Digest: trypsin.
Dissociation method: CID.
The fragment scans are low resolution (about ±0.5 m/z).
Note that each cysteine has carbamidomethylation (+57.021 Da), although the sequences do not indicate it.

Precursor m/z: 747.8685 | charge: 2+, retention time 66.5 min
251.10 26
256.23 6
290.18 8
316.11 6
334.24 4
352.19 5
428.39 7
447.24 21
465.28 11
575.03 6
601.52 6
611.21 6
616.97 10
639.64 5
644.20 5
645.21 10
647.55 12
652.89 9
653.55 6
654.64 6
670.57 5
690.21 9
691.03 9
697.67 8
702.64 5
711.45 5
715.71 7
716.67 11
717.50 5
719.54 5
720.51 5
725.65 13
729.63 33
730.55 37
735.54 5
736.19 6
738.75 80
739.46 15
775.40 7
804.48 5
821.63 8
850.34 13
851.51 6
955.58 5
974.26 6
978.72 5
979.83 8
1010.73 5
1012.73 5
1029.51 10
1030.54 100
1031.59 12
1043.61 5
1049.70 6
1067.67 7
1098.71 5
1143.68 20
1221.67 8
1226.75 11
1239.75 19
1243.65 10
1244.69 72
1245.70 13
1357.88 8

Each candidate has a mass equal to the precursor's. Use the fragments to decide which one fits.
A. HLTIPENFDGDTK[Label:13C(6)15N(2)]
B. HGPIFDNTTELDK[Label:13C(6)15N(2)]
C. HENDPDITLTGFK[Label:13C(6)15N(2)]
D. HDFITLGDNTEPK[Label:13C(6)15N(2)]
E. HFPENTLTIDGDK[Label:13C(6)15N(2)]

A
Totals of matched b and y ions: 15 for A, 3 for B, 3 for C, 4 for D and 2 for E.

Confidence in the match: 0.99
Assigned peaks: 251.10 b2, 256.23 y2, 334.24 b3-H2O, 352.19 b3, 428.39 y4, 447.24 b4-H2O, 465.28 b4, 690.21 y6, 738.75 precursor-H2O(2+), 804.48 y7, 1030.54 y9, 1031.59 y9+i, 1049.70 b9-H2O, 1067.67 b9, 1143.68 y10, 1221.67 b11-H2O, 1226.75 y11-H2O, 1239.75 b11, 1244.69 y11, 1245.70 y11+i, 1357.88 y12